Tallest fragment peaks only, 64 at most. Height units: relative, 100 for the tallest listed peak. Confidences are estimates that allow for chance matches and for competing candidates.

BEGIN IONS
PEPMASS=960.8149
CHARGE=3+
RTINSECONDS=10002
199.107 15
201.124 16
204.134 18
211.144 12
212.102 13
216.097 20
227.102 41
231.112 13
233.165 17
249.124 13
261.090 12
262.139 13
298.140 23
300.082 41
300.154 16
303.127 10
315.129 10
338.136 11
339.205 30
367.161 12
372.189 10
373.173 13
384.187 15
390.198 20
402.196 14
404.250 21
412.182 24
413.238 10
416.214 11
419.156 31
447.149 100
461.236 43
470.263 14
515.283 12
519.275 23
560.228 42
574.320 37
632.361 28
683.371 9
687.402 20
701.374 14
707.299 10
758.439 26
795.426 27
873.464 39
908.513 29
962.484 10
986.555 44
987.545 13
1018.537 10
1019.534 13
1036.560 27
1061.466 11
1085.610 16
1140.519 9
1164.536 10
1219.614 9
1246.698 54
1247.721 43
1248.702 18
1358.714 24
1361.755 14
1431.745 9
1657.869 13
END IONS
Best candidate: ISTNVSVFDMEPEANPLQLYLDSLGK
Assignment confidence: confident
Modifications: none
Elemental formula: C128H202N30O43S
Share of listed intensity explained: 33%
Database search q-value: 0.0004
Protein: Metallo-beta-lactamase superfamily protein (Rmet_0101, Q1LS89)
Location: 231-256
Organism: Cupriavidus metallidurans
Observed mass: 2879.423 Da
Residues whose order the peaks leave open: I1-S2, T3-N4, S6-V7, F8-E11, P12-N15, P16-L17, S23-L24, G25-K26
Peaks accounted for: 204.13 y2 +GK; 404.25 y4 +SL; 519.28 y5 +D; 632.36 y6 +L; 795.43 y7 +Y; 908.51 y8 +L; 1036.56 y9 +Q; 1246.70 y11 +PL; 1657.87 y15; 201.12 b2 +IS; 416.21 b4 +TN; 515.28 b5 +V; 701.37 b7 +SV; 1018.54 y9-H2O; 1019.53 y9-NH3; 683.37 b7-H2O; 298.14 internal PEA; 303.13 internal STN; 315.13 internal EAN; 339.21 internal PLQ; 373.17 internal DSLG; 402.20 internal STNV; 412.18 internal PEAN

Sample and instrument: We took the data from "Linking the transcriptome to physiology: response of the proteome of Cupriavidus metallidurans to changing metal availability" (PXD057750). The biological material was derived from Cupriavidus metallidurans CH34. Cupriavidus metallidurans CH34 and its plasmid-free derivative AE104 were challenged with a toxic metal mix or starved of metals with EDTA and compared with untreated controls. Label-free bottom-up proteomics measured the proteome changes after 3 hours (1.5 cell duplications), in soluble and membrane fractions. Conditions of this sample: medium: Tris-buffered mineral salt medium with sodium gluconate. Digestion of the proteins employed trypsin. Mass spectrometer Orbitrap Exploris 480, fragmentation HCD.